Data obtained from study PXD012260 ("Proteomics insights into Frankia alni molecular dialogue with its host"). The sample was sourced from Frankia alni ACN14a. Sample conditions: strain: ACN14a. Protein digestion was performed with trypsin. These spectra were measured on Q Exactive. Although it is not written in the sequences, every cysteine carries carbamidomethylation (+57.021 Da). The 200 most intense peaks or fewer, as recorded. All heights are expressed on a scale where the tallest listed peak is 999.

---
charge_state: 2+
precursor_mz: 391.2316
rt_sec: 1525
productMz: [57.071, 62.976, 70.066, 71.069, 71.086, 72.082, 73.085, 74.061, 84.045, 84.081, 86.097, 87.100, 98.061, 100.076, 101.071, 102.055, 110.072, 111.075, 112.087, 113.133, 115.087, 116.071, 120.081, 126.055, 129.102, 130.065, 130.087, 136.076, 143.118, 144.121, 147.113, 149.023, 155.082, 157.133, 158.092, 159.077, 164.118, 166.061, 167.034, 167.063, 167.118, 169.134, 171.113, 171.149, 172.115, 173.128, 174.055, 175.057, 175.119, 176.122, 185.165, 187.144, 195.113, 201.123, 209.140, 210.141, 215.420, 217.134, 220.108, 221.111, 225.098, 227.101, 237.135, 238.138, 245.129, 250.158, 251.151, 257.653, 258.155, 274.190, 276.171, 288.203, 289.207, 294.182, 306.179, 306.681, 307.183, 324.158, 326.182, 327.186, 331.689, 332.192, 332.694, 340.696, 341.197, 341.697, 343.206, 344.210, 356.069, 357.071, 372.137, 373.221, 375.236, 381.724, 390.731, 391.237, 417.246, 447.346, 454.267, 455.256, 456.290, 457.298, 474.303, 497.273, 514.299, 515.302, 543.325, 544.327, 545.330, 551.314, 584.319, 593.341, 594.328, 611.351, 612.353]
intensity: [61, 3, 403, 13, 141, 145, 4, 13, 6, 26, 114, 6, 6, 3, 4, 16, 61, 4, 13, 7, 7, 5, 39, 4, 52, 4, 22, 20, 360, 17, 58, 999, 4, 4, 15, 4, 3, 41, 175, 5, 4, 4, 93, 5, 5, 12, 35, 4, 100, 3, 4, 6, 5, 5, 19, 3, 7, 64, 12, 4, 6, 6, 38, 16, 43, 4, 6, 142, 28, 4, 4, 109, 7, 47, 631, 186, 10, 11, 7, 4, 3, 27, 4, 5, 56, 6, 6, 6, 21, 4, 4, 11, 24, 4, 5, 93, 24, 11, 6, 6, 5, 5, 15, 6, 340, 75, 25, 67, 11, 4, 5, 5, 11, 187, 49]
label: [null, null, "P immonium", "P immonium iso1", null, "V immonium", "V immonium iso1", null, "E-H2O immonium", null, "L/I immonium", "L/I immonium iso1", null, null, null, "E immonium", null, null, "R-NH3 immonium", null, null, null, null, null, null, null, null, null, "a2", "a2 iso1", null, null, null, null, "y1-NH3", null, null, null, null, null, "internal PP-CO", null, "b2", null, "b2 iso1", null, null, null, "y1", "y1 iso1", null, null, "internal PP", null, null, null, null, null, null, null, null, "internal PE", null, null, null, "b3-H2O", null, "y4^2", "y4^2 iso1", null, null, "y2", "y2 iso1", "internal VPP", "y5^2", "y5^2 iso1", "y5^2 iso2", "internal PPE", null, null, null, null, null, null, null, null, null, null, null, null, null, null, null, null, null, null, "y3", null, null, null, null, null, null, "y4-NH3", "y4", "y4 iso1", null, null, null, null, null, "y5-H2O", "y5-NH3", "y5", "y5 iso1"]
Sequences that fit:
1) AVPPELR (secure, 99%)
Molecular formula: C35H60N10O10
Error: -0.9 ppm
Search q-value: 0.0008
Source protein: Phosphate-specific transport system accessory protein PhoU (phoU, Q0RS34)
Residues: 112-118
Organism: Frankia alni
Order not shown by the fragments: A1-V2